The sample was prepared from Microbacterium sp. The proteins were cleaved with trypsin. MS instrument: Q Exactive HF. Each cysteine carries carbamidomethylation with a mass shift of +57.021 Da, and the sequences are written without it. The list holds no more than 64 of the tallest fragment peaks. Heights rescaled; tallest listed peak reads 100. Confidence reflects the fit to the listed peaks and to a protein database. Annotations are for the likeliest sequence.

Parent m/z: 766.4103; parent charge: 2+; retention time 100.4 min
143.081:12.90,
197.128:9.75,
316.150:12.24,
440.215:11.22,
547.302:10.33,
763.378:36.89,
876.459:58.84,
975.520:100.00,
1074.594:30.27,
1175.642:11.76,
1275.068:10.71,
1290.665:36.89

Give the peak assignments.
y4+ 547.302
y6+ 763.378
y7+ 876.459
y8+ 975.520
y9+ 1074.594
y10+ 1175.642
y11+ 1290.665
b2+ 143.081
b5-H2O+ 440.215
int VDT 316.150

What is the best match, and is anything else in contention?
AAVDTVVLTDWVSR
Reliability: 0.99